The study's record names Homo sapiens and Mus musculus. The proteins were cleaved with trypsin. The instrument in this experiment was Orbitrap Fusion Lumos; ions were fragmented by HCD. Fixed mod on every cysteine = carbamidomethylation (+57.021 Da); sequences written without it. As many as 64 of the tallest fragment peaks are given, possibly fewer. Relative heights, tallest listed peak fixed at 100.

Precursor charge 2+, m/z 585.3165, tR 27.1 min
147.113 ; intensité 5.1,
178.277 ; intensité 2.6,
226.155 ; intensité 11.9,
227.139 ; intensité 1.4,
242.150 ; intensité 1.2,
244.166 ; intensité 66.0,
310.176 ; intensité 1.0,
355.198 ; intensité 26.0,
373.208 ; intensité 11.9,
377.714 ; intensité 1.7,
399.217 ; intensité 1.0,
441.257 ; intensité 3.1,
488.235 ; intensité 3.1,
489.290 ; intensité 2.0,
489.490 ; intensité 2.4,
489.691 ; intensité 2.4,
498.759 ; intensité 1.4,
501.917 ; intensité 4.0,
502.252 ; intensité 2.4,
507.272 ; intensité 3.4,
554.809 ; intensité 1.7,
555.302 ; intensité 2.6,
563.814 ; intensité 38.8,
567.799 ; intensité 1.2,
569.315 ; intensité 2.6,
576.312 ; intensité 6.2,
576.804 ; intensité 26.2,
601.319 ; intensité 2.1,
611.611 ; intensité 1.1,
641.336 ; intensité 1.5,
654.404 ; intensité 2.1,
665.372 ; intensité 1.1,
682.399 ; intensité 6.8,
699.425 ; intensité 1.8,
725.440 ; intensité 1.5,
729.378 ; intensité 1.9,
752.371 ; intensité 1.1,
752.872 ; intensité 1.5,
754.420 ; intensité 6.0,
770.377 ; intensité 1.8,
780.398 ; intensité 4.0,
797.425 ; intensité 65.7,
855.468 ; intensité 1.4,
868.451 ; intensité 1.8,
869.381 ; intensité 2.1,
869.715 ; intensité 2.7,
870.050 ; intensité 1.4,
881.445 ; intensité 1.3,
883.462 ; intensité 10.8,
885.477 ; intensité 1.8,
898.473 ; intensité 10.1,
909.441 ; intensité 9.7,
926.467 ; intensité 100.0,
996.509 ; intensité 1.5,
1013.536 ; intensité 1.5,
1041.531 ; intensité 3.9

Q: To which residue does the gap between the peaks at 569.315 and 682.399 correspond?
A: gap=113.084; residue=leucine or isoleucine (L/I); residue mass=113.084

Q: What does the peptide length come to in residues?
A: A total of 9 residues.

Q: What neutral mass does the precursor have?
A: 1168.618 Da. Working: subtract the proton mass 1.00728 from the m/z, then multiply by 2.

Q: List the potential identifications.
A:
  [Carbamyl]-LQRQLDEPK - 85%

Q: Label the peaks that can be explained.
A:
* 926.467 = b7
* 244.166 = y2
* 797.425 = b6
* 576.804 = precursor-NH3++
* 355.198 = y3-H2O
* 226.155 = y2-H2O
* 373.208 = y3
* 898.473 = a7
* 909.441 = b7-NH3
* 682.399 = b5
* 576.312 = precursor-H2O++
* 147.113 = y1
* 780.398 = b6-NH3
* 507.272 = y8++
* 488.235 = y4
* 441.257 = b3
* 569.315 = b4
* 654.404 = a5
* 601.319 = y5
* 729.378 = y6
* 868.451 = y7-NH3
* 885.477 = y7
* 996.509 = y8-NH3
* 1013.536 = y8
* 227.139 = y2-NH3
* 498.759 = y8-NH3++
* 242.150 = int. QL
* 665.372 = b5-NH3
* 399.217 = b6++